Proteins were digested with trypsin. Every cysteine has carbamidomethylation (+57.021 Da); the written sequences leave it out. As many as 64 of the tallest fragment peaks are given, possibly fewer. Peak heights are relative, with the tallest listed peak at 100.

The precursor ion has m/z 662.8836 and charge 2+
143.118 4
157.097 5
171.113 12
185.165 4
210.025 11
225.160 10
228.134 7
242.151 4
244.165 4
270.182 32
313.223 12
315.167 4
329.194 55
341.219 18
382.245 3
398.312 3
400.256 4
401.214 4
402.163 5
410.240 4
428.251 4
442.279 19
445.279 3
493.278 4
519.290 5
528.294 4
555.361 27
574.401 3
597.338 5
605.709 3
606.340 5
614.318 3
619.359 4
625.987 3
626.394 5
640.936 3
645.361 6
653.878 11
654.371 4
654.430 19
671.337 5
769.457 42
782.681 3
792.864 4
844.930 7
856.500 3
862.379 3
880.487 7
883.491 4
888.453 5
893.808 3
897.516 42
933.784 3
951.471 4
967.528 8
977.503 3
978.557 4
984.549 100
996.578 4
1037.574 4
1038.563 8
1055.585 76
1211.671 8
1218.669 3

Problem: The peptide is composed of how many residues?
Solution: Its length is 13 residues.

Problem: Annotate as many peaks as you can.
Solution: 329.194 = y(3) | 442.279 = y(4) | 555.361 = y(5) | 654.430 = y(6) | 769.457 = y(7) | 897.516 = y(8) | 984.549 = y(9) | 1055.585 = y(10) | 528.294 = y(10)^2 | 1211.671 = y(12) | 606.340 = y(12)^2 | 171.113 = b(2) | 270.182 = b(3) | 341.219 = b(4) | 428.251 = b(5) | 671.337 = b(7) | 883.491 = b(9) | 996.578 = b(10) | 880.487 = y(8)-17 | 967.528 = y(9)-17 | 1037.574 = y(10)-18 | 1038.563 = y(10)-17 | 519.290 = y(10)-18^2 | 597.338 = y(12)-18^2 | 410.240 = b(5)-18 | 978.557 = b(10)-18 | 143.118 = a(2) | 313.223 = a(4) | 400.256 = a(5) | 653.878 = parent-18^2 | 654.371 = parent-17^2 | 157.097 = int(GV) | 228.134 = int(GVA) | 315.167 = int(GVAS) | 402.163 = int(ASQD)

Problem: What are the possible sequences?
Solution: LGVASQDVLIGPR (high, 99%)

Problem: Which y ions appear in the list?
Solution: y3, y4, y5, y6, y7, y8, y9, y10 and y12.

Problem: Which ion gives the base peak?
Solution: Ion y(9) is the peak at m/z 984.549: the last 9 residues (SQDVLIGPR), charge 1+.